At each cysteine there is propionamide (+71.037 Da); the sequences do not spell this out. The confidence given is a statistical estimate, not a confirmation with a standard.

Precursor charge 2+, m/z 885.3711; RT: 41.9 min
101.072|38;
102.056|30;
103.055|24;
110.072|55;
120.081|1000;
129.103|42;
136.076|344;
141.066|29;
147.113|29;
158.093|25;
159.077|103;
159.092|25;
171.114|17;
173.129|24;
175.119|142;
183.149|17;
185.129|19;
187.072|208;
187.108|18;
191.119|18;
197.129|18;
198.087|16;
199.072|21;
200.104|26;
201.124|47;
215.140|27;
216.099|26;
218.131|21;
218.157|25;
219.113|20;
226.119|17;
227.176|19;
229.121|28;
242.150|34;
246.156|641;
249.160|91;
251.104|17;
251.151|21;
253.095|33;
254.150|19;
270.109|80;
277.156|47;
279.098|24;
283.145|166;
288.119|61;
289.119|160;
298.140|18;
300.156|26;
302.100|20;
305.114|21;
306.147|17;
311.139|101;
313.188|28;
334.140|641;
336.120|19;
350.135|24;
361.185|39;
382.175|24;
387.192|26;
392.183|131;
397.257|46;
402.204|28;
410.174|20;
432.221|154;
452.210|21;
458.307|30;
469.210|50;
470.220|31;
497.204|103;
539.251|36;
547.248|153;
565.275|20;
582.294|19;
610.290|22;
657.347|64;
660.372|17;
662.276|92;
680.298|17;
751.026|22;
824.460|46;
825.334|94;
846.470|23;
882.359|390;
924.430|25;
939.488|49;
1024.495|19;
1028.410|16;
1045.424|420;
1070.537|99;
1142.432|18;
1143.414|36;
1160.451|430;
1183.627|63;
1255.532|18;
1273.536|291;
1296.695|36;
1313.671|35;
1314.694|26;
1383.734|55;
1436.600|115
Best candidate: DAFYLDYGYDDADAR [0.99]
Mods: none
Molecular formula: C79H104N18O29
Calculated mass: 1768.7217 Da
Error: +3.4 ppm
Bond coverage: 13 of 14
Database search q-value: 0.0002
Measured neutral mass: 1768.728 Da
Residues the ladder does not order: D1-A2
What each peak is:
120.081 F immonium
136.076 Y immonium
158.093 y1-17
159.077 a2
175.119 y1
187.072 b2
191.119 internal AF-28
219.113 internal AF
246.156 y2
249.160 internal YL-28
251.104 internal DY-28
277.156 internal YL
279.098 internal DY
283.145 internal FY-28
302.100 internal DDA
306.147 a3
311.139 internal FY
334.140 b3
336.120 internal DYG
361.185 y3
382.175 internal AFY
392.183 internal YLD
432.221 y4
469.210 a4
497.204 b4
539.251 internal FYLD
547.248 y5
582.294 a5
610.290 b5
662.276 y6
825.334 y7
882.359 y8
1045.424 y9
1142.432 y10-18
1143.414 y10-17
1160.451 y10
1255.532 y11-18
1273.536 y11
1436.600 y12
Probable second peptide in the scan: ASEVSLLMDGEQLHLK, 2+, precursor 885.46. Ions: y1 147.113, b3 288.119, y3 397.257, y7 824.460, y8 939.488, y9 1070.537, y11 1296.695, y12 1383.734

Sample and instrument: The proteins underwent trypsin digestion. Measured on Q Exactive.